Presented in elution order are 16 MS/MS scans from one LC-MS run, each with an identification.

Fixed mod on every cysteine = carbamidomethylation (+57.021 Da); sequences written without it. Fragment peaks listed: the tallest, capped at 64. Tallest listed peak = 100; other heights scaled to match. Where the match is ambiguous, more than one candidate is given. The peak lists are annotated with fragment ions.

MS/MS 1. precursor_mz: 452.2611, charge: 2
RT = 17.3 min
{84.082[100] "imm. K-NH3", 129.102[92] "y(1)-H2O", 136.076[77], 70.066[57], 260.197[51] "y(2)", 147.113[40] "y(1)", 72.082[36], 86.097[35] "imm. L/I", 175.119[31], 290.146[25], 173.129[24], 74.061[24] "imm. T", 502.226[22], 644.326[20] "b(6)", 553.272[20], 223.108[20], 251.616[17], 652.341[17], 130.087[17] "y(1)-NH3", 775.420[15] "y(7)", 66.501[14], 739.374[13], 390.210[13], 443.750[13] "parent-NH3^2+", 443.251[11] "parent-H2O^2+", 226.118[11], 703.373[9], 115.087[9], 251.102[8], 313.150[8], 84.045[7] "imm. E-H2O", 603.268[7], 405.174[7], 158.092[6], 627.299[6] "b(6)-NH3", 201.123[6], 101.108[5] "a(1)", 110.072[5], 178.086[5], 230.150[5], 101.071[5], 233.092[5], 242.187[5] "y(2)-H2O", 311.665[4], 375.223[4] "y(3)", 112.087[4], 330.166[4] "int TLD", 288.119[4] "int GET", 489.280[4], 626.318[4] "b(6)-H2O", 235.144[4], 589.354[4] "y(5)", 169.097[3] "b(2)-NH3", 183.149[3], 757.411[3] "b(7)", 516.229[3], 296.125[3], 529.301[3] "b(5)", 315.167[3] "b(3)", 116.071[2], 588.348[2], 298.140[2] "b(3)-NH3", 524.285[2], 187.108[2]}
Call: KGETLDLK [99%]
Calculated mass: 902.5073 Da
Error: +0.4 ppm
From protein: FHA domain/TonB domain protein (MXAN_4867, Q1D2U8)
Likely co-fragmented peptide: YSVYSQR, 2+, precursor 451.72. Ions: 175.119: y(1); 251.102: b(2); 390.210: y(3); 553.272: y(4); 652.341: y(5); 739.374: y(6)

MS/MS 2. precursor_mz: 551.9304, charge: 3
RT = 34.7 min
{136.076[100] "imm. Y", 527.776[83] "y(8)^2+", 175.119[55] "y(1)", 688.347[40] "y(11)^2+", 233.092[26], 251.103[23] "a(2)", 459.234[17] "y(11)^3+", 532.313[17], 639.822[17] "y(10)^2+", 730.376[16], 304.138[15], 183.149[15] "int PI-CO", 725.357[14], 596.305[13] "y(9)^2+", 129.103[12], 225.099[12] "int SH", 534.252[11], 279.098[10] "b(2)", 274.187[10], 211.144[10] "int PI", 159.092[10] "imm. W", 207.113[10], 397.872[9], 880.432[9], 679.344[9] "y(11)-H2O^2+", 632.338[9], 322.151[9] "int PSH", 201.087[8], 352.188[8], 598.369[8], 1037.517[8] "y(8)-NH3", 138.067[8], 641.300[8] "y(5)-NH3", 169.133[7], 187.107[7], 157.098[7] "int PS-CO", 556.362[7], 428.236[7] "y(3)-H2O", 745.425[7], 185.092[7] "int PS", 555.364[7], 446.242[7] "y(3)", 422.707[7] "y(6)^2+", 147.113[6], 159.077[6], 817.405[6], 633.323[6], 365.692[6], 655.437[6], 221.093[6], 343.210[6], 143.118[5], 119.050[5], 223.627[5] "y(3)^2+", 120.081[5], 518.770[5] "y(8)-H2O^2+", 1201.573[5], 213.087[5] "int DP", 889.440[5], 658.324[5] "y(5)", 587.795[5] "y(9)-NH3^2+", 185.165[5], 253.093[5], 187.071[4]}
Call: YDPSHPIWPDRDR [99%]
Calculated mass: 1652.7696 Da
Error: -0.1 ppm
From protein: Transketolase (tkt, Q1CVV7)

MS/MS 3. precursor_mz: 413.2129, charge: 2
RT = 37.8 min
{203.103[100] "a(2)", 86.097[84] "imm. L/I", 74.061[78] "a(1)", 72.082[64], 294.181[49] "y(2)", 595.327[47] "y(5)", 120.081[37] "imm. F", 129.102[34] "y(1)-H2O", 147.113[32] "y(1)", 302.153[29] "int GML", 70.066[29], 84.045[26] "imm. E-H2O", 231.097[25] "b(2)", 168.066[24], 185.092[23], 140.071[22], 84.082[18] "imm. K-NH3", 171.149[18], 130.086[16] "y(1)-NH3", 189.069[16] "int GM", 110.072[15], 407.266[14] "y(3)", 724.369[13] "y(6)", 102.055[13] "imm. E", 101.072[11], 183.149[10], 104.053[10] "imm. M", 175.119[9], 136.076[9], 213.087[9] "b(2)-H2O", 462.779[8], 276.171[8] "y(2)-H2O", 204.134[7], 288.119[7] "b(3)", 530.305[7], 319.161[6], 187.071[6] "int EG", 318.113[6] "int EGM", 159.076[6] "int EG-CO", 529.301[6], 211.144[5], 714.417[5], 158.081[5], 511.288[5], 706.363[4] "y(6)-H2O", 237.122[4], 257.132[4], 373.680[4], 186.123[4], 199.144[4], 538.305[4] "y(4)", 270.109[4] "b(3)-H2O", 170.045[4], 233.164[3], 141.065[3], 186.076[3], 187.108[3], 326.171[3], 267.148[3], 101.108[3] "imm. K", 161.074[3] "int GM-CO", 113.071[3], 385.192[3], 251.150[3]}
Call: TEGMLFK [99%]
Calculated mass: 824.4102 Da
Error: +1.2 ppm
From protein: Vitamin B12-dependent ribonucleotide reductase (MXAN_2925, Q1D887)

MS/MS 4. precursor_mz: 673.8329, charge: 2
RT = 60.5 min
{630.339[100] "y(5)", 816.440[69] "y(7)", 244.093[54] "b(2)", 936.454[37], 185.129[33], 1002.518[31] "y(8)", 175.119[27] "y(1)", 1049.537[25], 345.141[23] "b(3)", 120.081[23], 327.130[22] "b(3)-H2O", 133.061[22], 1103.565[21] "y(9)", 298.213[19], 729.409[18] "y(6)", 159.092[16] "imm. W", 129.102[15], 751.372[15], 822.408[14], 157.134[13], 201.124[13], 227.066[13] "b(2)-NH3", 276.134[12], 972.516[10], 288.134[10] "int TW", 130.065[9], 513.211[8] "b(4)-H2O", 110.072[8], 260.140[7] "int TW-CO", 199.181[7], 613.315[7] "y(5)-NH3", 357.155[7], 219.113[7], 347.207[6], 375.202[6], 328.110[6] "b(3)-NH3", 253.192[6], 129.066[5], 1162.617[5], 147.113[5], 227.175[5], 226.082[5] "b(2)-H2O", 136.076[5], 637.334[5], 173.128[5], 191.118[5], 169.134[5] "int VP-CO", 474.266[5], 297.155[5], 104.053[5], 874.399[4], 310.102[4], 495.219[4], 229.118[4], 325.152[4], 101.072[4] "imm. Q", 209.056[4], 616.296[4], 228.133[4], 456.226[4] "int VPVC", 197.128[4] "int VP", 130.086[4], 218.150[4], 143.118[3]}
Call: DQTWSVPVCVR [99%]
Calculated mass: 1345.6449 Da
Error: +4.7 ppm
From protein: Aminopeptidase (MXAN_1197, Q1DD17)
Likely co-fragmented peptide: LAILNANYVAER, 2+, precursor 673.88. Ions: 185.129: b(2); 298.213: b(3); 474.266: y(4); 637.334: y(5); 751.372: y(6); 822.408: y(7); 936.454: y(8); 1049.537: y(9); 1162.617: y(10)

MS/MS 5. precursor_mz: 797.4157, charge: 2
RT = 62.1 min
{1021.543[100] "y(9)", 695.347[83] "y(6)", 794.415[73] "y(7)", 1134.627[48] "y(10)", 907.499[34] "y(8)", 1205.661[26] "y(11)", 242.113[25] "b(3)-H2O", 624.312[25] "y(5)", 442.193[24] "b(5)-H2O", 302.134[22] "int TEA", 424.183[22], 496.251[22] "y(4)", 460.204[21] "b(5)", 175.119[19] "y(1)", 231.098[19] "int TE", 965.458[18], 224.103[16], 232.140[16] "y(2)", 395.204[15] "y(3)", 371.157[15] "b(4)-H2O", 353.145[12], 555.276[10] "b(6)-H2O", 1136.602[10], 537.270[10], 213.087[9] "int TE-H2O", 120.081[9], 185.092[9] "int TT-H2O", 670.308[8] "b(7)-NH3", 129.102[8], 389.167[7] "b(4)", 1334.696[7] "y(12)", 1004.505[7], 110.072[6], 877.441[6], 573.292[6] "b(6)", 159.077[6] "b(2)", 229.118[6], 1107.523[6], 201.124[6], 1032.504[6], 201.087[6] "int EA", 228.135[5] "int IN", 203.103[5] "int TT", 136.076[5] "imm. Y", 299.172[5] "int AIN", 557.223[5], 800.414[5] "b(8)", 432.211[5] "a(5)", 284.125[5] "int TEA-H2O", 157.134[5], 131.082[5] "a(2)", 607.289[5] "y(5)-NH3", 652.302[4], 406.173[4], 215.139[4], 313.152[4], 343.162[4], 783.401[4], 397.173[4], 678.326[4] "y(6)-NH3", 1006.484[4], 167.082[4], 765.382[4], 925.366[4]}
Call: GTTEAINLVAQTYGR [99%]
Calculated mass: 1592.8158 Da
Error: +0.6 ppm
From protein: Cysteine desulfurase (sufS, Q1DD57)

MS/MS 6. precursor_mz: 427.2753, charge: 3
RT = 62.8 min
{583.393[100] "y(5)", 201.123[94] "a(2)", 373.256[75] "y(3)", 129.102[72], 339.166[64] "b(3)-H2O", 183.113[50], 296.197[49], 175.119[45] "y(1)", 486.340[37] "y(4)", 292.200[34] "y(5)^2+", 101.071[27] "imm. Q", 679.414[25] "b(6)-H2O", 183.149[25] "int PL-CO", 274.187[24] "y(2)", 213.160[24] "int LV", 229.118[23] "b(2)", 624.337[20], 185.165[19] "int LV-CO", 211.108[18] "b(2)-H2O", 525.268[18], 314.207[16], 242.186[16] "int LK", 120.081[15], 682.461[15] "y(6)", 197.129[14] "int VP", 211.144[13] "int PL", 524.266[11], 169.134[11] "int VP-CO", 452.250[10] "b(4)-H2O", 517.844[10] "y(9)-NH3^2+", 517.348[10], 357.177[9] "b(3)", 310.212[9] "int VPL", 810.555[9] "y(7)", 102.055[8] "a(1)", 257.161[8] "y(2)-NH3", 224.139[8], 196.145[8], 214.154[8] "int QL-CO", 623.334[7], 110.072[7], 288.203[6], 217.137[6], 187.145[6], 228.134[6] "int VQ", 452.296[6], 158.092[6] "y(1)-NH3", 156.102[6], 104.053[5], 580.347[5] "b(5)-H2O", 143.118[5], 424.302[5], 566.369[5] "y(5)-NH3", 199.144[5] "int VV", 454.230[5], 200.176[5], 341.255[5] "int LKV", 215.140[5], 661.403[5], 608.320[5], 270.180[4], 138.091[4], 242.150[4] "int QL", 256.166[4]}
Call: EVQLKVPLVVR [99%]
Calculated mass: 1278.8024 Da
Error: +1.3 ppm
From protein: Succinate--CoA ligase [ADP-forming] subunit beta (sucC, Q1D6I9)

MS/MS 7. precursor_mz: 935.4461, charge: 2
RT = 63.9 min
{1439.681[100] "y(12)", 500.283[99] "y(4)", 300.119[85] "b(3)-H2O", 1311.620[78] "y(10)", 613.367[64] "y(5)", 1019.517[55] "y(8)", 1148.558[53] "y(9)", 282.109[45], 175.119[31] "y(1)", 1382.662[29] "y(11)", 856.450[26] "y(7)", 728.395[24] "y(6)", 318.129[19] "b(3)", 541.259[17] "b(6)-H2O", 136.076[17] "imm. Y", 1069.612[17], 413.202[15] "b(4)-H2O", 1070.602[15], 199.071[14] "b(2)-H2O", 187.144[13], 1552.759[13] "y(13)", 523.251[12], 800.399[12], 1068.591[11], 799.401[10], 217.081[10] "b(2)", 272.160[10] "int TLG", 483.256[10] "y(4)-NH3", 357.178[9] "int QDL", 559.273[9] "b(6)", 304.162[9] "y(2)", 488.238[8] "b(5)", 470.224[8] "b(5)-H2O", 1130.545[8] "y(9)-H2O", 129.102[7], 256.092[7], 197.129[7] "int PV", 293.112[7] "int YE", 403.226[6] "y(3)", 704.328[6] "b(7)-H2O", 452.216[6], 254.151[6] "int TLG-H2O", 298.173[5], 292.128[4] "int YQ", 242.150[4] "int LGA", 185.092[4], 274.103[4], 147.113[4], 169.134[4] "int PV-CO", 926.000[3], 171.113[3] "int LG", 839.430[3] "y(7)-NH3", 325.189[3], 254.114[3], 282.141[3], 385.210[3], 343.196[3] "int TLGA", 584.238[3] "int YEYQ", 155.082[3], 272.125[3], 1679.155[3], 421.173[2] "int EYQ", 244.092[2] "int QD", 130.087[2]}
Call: DTTLGAYEYQDLPVER [99%]
Calculated mass: 1868.8792 Da
Error: -0.8 ppm
From protein: Non-ribosomal peptide synthetase/polyketide synthase (MXAN_3779, Q1D5W2)

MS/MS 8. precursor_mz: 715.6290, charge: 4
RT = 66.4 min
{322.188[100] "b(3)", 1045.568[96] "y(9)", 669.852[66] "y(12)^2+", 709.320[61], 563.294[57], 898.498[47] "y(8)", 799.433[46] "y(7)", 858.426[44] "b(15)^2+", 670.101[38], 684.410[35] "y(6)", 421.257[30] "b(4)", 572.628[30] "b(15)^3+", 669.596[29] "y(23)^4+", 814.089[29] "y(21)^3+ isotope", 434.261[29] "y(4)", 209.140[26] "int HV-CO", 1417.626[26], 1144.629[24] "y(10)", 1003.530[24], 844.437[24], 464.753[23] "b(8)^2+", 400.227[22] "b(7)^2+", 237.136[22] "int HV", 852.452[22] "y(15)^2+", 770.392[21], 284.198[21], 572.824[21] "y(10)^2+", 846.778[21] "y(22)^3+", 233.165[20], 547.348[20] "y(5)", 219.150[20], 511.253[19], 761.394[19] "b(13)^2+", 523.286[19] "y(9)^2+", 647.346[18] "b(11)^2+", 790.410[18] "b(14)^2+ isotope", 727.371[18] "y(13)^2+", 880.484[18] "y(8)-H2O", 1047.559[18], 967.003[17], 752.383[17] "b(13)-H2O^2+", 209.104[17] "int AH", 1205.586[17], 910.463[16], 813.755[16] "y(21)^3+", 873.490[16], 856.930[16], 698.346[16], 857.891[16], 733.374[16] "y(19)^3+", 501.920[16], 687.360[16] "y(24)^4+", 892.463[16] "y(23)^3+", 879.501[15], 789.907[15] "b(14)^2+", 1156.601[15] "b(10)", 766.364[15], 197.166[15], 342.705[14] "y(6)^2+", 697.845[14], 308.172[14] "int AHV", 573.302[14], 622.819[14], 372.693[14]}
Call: LAHVLQHEIDHLDGHVFVDHLSSLK [99%]
Calculated mass: 2858.4828 Da
Error: +1.4 ppm
From protein: Peptide deformylase (def, Q1CVW8)

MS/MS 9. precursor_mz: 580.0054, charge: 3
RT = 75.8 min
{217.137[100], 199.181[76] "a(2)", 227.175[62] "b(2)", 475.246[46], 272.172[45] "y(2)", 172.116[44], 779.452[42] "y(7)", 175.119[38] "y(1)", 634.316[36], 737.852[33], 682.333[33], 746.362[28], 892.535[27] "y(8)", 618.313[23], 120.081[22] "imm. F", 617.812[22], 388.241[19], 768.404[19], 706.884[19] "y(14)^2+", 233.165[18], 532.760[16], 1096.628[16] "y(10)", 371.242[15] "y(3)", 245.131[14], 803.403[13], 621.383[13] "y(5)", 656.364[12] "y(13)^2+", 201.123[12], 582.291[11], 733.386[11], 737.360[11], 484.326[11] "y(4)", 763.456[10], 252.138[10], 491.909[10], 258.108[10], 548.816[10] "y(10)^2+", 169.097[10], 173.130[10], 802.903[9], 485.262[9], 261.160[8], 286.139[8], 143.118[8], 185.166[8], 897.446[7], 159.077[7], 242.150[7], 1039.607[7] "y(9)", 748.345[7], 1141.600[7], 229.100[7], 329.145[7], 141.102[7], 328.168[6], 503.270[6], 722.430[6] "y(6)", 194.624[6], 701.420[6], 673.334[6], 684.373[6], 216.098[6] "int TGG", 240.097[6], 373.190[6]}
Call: LLVTGGTGFLGTHLVPR [99%]
Calculated mass: 1736.9937 Da
Error: +0.4 ppm
From protein: NAD dependent epimerase/dehydratase family protein (MXAN_1527, Q1DC44)

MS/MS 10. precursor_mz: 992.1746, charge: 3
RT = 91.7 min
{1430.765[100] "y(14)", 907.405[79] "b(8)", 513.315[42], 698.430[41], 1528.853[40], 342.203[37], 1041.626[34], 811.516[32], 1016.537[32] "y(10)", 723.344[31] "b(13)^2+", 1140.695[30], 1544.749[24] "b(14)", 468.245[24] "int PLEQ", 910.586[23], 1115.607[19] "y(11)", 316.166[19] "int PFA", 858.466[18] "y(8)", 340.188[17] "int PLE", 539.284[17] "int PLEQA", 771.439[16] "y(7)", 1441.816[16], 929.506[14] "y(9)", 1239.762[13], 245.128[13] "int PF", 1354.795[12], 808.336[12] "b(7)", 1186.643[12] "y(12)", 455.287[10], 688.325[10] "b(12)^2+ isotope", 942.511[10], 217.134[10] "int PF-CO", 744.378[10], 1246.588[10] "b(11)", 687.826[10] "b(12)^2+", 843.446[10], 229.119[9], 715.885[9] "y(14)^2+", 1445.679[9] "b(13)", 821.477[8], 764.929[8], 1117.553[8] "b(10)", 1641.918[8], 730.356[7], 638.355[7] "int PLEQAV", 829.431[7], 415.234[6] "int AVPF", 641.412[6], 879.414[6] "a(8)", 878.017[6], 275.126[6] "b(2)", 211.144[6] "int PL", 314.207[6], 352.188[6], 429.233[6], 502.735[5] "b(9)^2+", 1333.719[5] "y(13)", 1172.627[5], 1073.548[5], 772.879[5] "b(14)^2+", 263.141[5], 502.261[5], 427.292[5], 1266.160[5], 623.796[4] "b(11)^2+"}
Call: HHAEEGFVPLEQAVPFAVSASPTALVDR [99%]
Calculated mass: 2973.4985 Da
Error: +1.2 ppm
From protein: Cytokinin riboside 5'-monophosphate phosphoribohydrolase (MXAN_4631, Q1D3H6)
Likely co-fragmented peptide: LDIISSDVVMVLGKPQIR, 2+, precursor 992.07. Ions: 229.119: b(2); 342.203: b(3); 455.287: b(4); 513.315: y(4); 641.412: y(5); 698.430: y(6); 744.378: b(7); 811.516: y(7); 843.446: b(8); 910.586: y(8); 942.511: b(9); 1041.626: y(9); 1073.548: b(10); 1140.695: y(10); 1172.627: b(11); 1239.762: y(11); 1354.795: y(12); 1441.816: y(13); 1528.853: y(14)

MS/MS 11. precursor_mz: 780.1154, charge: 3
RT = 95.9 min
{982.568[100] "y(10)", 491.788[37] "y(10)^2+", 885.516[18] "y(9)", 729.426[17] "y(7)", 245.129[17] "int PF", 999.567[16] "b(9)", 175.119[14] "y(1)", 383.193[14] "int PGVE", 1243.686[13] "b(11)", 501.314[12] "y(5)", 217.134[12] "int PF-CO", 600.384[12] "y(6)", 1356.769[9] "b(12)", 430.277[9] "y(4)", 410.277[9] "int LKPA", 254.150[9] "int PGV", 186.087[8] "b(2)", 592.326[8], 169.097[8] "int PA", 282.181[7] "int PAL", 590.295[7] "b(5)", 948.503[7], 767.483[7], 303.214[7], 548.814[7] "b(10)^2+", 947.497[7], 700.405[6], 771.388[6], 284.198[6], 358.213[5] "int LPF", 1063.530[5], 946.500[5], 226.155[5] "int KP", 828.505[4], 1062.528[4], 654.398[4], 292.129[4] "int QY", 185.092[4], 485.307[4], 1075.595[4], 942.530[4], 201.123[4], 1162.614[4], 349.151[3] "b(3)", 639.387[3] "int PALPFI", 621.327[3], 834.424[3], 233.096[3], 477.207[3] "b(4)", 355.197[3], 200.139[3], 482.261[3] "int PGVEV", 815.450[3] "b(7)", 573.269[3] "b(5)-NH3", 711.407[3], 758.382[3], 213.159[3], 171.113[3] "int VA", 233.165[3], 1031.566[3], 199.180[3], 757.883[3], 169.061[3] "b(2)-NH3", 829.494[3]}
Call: GQYQLKPALPFIPGVEVAGVVR [99%]
Calculated mass: 2337.3209 Da
Error: +1.5 ppm
From protein: Oxidoreductase, zinc-binding dehydrogenase family (MXAN_6107, Q1CZD1)

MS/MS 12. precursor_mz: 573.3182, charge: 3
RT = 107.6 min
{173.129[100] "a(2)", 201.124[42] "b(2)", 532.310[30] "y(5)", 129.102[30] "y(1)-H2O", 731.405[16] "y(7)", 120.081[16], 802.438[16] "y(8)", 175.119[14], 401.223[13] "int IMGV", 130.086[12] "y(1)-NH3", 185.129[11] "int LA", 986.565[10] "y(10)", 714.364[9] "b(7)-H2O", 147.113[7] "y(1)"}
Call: SIMGVLMLAAAQGTQVK [90%]
Calculated mass: 1716.9266 Da
Error: +3.6 ppm
From protein: Phosphocarrier protein HPR (ptsH, Q1CY70)

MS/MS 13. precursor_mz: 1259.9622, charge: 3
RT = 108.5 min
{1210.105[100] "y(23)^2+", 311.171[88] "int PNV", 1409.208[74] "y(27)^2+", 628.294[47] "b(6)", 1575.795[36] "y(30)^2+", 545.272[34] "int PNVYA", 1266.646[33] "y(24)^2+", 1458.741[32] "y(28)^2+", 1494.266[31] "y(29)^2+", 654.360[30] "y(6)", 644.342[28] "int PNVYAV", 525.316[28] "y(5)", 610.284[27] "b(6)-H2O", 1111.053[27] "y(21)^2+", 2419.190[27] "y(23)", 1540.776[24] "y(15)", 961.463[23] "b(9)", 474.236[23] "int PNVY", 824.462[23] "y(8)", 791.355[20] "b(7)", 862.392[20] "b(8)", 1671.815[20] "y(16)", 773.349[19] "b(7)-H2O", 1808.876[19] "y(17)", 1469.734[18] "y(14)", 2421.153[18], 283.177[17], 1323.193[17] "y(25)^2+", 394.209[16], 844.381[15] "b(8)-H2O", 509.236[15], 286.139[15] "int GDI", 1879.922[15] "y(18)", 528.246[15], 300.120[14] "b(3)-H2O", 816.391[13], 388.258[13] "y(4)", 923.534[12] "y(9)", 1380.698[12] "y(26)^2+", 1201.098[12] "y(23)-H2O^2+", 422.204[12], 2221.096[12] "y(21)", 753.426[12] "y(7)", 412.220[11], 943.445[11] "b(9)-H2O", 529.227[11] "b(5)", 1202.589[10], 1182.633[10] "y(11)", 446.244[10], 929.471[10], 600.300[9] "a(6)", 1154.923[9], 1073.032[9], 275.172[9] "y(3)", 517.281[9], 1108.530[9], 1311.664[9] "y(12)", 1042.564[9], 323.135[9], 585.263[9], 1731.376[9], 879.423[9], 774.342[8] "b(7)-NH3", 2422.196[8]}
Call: TSEPNVYAVGDIIPTPMLAHMASAECVVAVEHIAGK [99%]
Calculated mass: 3776.8576 Da
Error: +1.9 ppm
From protein: Dihydrolipoyl dehydrogenase (lpdA, Q1D4M9)

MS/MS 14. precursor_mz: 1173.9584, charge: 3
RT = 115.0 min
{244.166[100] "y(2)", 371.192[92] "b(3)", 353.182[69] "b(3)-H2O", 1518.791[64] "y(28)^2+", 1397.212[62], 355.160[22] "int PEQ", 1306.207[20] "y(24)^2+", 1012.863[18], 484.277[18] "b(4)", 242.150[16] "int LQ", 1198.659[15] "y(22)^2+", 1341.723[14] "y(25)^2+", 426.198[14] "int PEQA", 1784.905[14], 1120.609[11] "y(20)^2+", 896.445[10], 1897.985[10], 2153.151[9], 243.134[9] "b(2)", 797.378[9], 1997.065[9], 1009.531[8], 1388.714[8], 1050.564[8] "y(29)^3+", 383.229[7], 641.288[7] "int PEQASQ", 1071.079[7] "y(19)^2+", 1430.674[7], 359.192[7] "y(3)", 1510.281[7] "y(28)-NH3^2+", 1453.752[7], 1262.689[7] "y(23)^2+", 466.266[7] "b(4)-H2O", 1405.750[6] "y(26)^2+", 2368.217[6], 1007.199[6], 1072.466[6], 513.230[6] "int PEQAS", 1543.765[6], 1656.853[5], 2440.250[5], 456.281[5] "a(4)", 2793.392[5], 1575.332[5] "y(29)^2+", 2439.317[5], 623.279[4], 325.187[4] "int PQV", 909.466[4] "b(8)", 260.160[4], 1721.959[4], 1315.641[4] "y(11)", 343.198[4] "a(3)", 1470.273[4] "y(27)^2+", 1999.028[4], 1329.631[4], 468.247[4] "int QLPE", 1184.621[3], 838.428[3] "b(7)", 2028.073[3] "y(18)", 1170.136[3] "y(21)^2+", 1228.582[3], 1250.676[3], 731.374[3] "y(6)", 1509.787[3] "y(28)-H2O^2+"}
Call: ELQLPEQASQGVVLGALLTTRPQVMECLVDPK [99%]
Calculated mass: 3518.8477 Da
Error: +1.6 ppm
From protein: Lipoprotein (MXAN_4900, Q1D2R6)

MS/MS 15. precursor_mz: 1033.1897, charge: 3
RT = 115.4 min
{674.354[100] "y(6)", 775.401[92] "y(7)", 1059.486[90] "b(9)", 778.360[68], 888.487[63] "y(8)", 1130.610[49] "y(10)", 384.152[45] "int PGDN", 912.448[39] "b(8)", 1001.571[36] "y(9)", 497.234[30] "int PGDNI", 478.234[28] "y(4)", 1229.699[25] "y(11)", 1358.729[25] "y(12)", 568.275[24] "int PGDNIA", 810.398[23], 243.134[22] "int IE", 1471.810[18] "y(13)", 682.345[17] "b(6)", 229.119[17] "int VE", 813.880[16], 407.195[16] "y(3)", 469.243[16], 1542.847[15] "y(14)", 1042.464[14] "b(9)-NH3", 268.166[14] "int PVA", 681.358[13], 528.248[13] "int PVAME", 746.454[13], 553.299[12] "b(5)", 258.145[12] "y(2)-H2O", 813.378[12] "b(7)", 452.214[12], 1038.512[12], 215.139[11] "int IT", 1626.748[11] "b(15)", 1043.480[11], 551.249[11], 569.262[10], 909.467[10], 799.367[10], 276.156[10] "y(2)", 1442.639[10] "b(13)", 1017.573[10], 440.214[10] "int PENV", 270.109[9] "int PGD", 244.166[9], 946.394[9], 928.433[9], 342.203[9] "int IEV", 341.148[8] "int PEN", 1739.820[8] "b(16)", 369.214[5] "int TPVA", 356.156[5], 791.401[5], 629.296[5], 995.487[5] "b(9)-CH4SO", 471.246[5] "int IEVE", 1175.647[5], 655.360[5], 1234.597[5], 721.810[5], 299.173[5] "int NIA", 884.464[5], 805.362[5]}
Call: LPENVEMVM(+15.99)PGDNIAIEVELITPVAMEK [98%]
Calculated mass: 3096.5433 Da
Error: +1.3 ppm

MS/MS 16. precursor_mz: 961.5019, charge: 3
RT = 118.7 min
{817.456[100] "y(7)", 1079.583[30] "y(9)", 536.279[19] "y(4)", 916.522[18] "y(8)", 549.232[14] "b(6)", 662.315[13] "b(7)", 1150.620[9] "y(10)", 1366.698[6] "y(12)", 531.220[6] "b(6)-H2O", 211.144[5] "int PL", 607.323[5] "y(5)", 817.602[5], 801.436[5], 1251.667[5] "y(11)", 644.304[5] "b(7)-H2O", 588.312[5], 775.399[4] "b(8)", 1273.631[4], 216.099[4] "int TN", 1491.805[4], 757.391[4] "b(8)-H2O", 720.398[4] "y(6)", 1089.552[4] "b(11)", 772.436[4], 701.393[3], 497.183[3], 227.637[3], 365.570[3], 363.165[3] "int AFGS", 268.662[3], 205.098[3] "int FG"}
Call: DAFGSAIITNVGSLGLDTAYVPLAPYTR [90%]
Calculated mass: 2881.4862 Da
Error: -0.8 ppm
From protein: 2-oxo acid dehydrogenase acyltransferase catalytic domain protein (MXAN_3454, Q1D6S2)

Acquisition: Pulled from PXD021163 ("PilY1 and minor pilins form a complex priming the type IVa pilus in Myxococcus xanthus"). The analysed material came from Myxococcus xanthus DK 1622. Cells lysed in 2% SLS at 95 °C, reduced (TCEP), alkylated (iodoacetamide), acetone precipitated, trypsin digested, C18 desalted; nanoLC C18 120 min gradient on Q Exactive Plus, data-dependent MS/MS, label-free quantification (iBAQ). Conditions of this sample: strain: DK1622 derivative. Proteins were cut into peptides with trypsin.